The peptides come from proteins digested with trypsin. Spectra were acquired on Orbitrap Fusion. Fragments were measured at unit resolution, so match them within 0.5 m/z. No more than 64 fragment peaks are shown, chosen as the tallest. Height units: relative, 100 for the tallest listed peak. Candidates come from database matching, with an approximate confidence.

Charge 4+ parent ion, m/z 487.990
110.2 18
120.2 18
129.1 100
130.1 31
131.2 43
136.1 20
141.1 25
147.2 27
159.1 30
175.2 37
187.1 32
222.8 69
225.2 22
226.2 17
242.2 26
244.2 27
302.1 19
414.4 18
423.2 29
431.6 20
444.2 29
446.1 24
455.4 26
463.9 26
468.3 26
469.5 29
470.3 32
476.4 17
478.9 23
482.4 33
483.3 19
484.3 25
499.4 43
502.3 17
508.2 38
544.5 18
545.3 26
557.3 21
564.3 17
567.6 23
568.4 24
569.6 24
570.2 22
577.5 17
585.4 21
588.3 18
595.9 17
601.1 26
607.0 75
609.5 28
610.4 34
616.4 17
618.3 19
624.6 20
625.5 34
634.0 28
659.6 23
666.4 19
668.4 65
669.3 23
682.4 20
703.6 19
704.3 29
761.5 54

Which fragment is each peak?
y3(2+) at 222.8 | y11(2+) at 668.4 | y13(2+) at 761.5 | y8(2+) at 499.4 | y13(3+) at 508.2 | y1 at 175.2 | y3 at 444.2 | b2 at 242.2 | immonium H at 110.2 | y6(2+) at 414.4

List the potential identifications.
LQGEDASNHAVMHDLRR
Reliability: 0.99

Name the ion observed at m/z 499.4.
m/z 499.4 is identified as y8(2+), representing the last 8 residues (AVMHDLRR), charge 2+.

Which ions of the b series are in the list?
b2.

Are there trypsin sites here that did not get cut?
Number missed: 1, directly after R16.

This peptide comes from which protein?
Nuclear nucleic acid-binding protein C1D (Rrp47, Q9VXL4, Drosophila melanogaster), residues 84 to 100.